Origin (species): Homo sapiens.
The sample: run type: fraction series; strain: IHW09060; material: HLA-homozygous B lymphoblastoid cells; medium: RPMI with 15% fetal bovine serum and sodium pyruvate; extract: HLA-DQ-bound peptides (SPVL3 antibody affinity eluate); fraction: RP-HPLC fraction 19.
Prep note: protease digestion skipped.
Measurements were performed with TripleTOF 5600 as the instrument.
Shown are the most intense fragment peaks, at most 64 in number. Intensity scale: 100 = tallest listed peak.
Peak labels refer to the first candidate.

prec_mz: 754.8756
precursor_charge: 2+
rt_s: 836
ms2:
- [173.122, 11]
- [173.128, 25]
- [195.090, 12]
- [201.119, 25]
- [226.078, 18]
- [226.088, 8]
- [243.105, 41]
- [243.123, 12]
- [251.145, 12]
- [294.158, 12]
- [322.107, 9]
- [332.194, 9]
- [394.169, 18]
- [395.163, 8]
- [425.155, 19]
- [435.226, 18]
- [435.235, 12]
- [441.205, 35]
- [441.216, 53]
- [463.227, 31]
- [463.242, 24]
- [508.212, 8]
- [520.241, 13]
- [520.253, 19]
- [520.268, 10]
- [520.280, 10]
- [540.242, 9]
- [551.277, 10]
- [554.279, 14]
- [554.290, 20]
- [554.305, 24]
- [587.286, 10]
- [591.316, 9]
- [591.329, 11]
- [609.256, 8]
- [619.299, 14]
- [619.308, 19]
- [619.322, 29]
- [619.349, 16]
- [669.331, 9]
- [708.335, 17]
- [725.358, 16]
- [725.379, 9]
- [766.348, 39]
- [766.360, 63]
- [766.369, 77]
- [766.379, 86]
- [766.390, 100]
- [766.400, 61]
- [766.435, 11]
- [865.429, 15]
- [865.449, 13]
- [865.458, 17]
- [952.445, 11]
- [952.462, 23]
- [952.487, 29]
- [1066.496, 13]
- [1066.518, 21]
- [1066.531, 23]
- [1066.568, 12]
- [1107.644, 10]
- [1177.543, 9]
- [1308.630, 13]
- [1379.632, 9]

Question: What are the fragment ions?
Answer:
  441.205 y4
  554.290 y5 +I
  669.331 y6 +D
  766.369 y7 +P
  865.449 y8 +V
  952.462 y9 +S
  1066.518 y10 +N
  1308.630 y12 +NQ
  201.119 b2 +SL
  1177.543 y11-NH3
  540.242 b5-NH3
  725.358 b7-H2O
  173.128 a2
  294.158 internal HGV
  463.227 internal PDIH
  520.253 internal PDIHG
  619.322 internal PDIHGV

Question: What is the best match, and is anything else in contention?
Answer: SLNQNSVPDIHGVE
Est. probability: 99%